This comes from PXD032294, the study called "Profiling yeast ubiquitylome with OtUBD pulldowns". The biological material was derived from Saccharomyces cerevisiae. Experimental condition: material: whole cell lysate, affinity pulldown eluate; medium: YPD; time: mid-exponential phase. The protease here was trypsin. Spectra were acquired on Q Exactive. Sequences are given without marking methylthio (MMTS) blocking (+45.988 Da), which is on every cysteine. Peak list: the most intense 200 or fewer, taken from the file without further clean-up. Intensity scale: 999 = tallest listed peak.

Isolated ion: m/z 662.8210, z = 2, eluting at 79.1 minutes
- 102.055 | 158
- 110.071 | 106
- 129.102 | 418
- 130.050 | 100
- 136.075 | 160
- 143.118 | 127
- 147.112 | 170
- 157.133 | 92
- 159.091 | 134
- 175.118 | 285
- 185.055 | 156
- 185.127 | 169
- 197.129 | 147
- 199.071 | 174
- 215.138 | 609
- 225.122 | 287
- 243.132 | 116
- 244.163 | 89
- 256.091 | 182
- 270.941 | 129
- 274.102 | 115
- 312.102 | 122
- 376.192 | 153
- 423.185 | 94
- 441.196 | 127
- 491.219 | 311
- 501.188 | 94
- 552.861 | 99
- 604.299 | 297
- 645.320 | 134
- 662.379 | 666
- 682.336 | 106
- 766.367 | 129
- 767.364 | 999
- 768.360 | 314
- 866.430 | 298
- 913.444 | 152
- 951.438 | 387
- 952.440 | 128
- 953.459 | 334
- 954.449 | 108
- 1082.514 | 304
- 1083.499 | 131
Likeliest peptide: ELESVYLDSNR
Certainty: secure
Modifications: none
Chemical formula: C56H89N15O22
Theoretical neutral mass: 1323.6307 Da
Precursor error: -2.4 ppm
Matched intensity: 51%
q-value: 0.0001
From protein: Regulatory protein MIG2 (MIG2, P53035)
Position in protein: 300-310
Precursor neutral mass: 1323.627 Da
Peak identities:
767.36	y6
215.14	a2
953.46	y8
768.36	y6 iso1
491.22	y4
1082.51	y9
866.43	y7
604.30	y5
225.12	b2-H2O
175.12	y1
136.08	immonium Y
102.06	a1
376.19	y3
441.20	b4-H2O
243.13	b2